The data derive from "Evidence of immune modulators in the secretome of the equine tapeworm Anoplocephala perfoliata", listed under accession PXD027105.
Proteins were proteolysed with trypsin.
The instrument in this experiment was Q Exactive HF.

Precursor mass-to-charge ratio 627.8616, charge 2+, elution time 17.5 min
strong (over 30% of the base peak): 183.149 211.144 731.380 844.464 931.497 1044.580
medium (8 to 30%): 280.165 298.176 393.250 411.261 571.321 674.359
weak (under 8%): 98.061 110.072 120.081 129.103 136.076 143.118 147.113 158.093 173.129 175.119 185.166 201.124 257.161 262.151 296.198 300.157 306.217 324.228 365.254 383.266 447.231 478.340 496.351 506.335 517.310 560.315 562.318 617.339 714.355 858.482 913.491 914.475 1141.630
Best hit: LPLSIGGGIGQSR
Confidence in the match: almost certain, 99%
Modified residues: none | Chemical formula: C54H95N17O17 | Mass error: -0.4 ppm | Backbone bonds with an ion: 11 of 12 | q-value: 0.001
Fragment annotation:
y1+ 175.119
y2+ 262.151
y4+ 447.231
y5+ 560.315
y6+ 617.339
y7+ 674.359
y8+ 731.380
y9+ 844.464
y10+ 931.497
y11+ 1044.580
y12+ 1141.630
y12++ 571.321
b2+ 211.144
b3+ 324.228
b4+ 411.261
y1-NH3+ 158.093
y8-NH3+ 714.355
y10-H2O+ 913.491
y10-NH3+ 914.475
y12-H2O++ 562.318
b3-H2O+ 306.217
b4-H2O+ 393.250
b5-H2O+ 506.335
a2+ 183.149
a4+ 383.266
internal LS-CO 173.129
internal LS 201.124
internal PLS-H2O 280.165
internal PLS 298.176